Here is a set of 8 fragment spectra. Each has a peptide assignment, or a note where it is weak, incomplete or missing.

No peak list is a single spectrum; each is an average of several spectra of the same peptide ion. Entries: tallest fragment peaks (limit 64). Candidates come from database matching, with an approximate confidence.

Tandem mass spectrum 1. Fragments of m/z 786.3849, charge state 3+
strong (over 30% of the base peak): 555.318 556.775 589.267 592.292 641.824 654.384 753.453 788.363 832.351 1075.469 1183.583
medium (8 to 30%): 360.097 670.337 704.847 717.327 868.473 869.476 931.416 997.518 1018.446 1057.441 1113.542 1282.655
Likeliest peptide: RIDAVVVDEDAVGSVDQPGC[+57.0215]GAK
Confidence in the match: almost certain
Competing matches: nothing close
Elemental formula: C97H161N29O37S | Theoretical neutral mass: 2356.1329 Da
Matched peaks: 360.097 [internal DED], 555.318 [b(5)+], 556.775 [b(10)++], 589.267 [y(6)+], 592.292 [b(11)++], 641.824 [b(12)++], 654.384 [b(6)+], 670.337 [b(13)++], 704.847 [b(14)-H2O++], 717.327 [y(7)+], 753.453 [b(7)+], 832.351 [y(8)+], 868.473 [b(8)+], 931.416 [y(9)+], 997.518 [b(9)+], 1018.446 [y(10)+], 1075.469 [y(11)+], 1183.583 [b(11)+], 1282.655 [b(12)+]

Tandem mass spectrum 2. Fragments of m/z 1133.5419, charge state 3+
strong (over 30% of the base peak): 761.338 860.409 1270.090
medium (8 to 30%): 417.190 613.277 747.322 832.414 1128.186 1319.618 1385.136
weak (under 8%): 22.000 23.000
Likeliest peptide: SSEINVMVPSGGADGDWVEHALPQQYIHSFK
Confidence in the match: about even
Competing matches: nothing close
Matched peaks: 417.190 [b(4)+], 613.277 [b(6)-NH3+], 761.338 [b(7)+], 832.414 [a(8)+], 860.409 [b(8)+], 1270.090 [y(23)++], 1319.618 [y(24)++], 1385.136 [y(25)++]

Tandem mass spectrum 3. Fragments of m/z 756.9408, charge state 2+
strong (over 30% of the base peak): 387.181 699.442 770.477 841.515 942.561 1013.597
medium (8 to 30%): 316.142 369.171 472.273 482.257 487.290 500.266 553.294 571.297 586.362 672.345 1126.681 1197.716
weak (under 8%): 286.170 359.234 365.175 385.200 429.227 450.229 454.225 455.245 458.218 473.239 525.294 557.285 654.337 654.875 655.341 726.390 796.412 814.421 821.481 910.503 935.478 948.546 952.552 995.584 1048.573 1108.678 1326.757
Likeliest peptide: SVEALATAALVQAIR
Confidence in the match: almost certain
Competing matches: nothing close
Elemental formula: C66H117N19O21 | Theoretical neutral mass: 1511.8671 Da
Matched peaks: 286.170 [internal LAT], 316.142 [b(3)+], 359.234 [y(3)+], 369.171 [b(4)-H2O+], 385.200 [internal EALA], 387.181 [b(4)+], 472.273 [a(5)+], 482.257 [b(5)-H2O+], 487.290 [y(4)+], 500.266 [b(5)+], 553.294 [b(6)-H2O+], 571.297 [b(6)+], 586.362 [y(5)+], 654.337 [b(7)-H2O+], 654.875 [y(13)-H2O++], 672.345 [b(7)+], 699.442 [y(6)+], 770.477 [y(7)+], 796.412 [b(9)-H2O+], 814.421 [b(9)+], 841.515 [y(8)+], 942.561 [y(9)+], 995.584 [y(10)-H2O+], 1013.597 [y(10)+], 1108.678 [y(11)-H2O+], 1126.681 [y(11)+], 1197.716 [y(12)+], 1326.757 [y(13)+]

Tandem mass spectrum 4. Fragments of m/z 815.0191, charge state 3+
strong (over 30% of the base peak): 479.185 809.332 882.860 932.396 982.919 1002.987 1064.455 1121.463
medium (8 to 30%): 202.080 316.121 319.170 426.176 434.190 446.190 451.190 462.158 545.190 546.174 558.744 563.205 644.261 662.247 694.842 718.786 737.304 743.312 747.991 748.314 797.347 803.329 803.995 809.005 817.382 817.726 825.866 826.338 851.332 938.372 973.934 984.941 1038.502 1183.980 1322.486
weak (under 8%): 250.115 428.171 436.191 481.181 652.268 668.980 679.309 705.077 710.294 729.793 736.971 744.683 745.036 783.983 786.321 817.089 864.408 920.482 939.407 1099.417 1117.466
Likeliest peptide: SNNYTVDTLLHC[+57.0215]SSNSSEN[+0.9840]GSR
Confidence in the match: almost certain
Competing matches: nothing close
Elemental formula: C96H151N31O42S | Theoretical neutral mass: 2442.0354 Da
Matched peaks: 202.080 [b(2)+], 316.121 [b(3)+], 319.170 [y(3)+], 426.176 [y(8)++], 434.190 [y(4)+], 451.190 [a(4)+], 462.158 [b(4)-NH3+], 479.185 [b(4)+], 563.205 [b(5)-NH3+], 679.309 [b(6)+], 737.304 [y(7)+], 747.991 [y(20)+++], 748.314 [y(20)+++ iso1], 809.005 [p-H2O+++], 809.332 [p-NH3+++], 851.332 [y(8)+], 882.860 [y(16)++], 932.396 [y(17)++], 938.372 [y(9)+], 973.934 [y(18)-H2O++], 982.919 [y(18)++], 1064.455 [y(19)++], 1121.463 [y(20)++], 1322.486 [y(12)+]

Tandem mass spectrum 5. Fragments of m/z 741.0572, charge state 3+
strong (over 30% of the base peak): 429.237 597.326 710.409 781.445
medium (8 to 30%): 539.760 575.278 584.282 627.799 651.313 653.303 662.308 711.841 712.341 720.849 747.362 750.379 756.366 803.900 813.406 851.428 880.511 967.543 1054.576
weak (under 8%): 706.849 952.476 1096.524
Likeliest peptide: QHVSAQVTTGSASSVALPAPGQK
Confidence in the match: almost certain
Competing matches: nothing close
Elemental formula: C94H157N29O33 | Theoretical neutral mass: 2220.1499 Da
Matched peaks: 429.237 [y(4)+], 539.760 [b(11)-H2O++], 575.278 [b(12)-H2O++], 584.282 [b(12)++], 597.326 [y(6)+], 627.799 [b(13)++], 651.313 [b(6)+], 662.308 [b(14)-H2O++], 710.409 [y(7)+], 711.841 [b(15)-H2O++], 712.341 [b(15)-NH3++], 720.849 [b(15)++], 747.362 [b(16)-H2O++], 750.379 [b(7)+], 756.366 [b(16)++], 781.445 [y(8)+], 803.900 [b(17)-H2O++], 851.428 [b(8)+], 880.511 [y(9)+], 952.476 [b(9)+], 967.543 [y(10)+], 1054.576 [y(11)+], 1096.524 [b(11)+]

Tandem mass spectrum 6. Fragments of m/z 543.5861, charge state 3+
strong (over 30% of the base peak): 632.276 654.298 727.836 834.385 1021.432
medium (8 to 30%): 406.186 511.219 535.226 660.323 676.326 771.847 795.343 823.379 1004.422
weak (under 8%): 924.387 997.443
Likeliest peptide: SSFSAKPEYPEN[+0.9840]GSK
Confidence in the match: almost certain
Competing matches: nothing close
Elemental formula: C71H105N17O27 | Theoretical neutral mass: 1627.7366 Da
Matched peaks: 406.186 [y(4)+], 511.219 [y(9)++], 535.226 [y(5)+], 632.276 [y(6)+], 654.298 [y(12)++], 727.836 [y(13)++], 795.343 [y(7)+], 834.385 [b(8)+], 924.387 [y(8)+], 997.443 [b(9)+], 1021.432 [y(9)+]

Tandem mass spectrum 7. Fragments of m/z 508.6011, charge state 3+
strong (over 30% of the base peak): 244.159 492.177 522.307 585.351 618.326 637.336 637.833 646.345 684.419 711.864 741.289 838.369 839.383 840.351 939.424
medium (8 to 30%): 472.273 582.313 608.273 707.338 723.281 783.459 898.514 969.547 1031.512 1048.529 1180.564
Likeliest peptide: TMQGHADVVLLDPK
Confidence in the match: almost certain
Competing matches: nothing close
Elemental formula: C66H110N18O21S | Theoretical neutral mass: 1522.7814 Da
Matched peaks: 244.159 [y(2)+], 472.273 [y(4)+], 582.313 [y(11)++], 585.351 [y(5)+], 637.336 [y(12)-H2O++], 637.833 [y(12)-NH3++], 646.345 [y(12)++], 684.419 [y(6)+], 711.864 [y(13)++], 723.281 [b(7)-H2O+], 741.289 [b(7)+], 840.351 [b(8)+], 898.514 [y(8)+], 939.424 [b(9)+], 969.547 [y(9)+]

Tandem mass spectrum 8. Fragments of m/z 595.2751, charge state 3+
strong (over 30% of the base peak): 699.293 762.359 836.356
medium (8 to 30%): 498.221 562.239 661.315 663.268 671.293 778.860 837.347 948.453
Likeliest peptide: RDPESNHWTSDVGQR
Confidence in the match: highly likely
Competing matches: nothing close
Elemental formula: C73H110N26O27 | Theoretical neutral mass: 1782.8034 Da
Matched peaks: 498.221 [b(4)+], 562.239 [b(9)++], 661.315 [y(6)+], 663.268 [b(11)++], 671.293 [a(6)+], 699.293 [b(6)+], 762.359 [y(7)+], 836.356 [b(7)+], 837.347 [b(7)+ iso1]

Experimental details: The sample was taken from Zea mays. The spectra were recorded with CID fragmentation.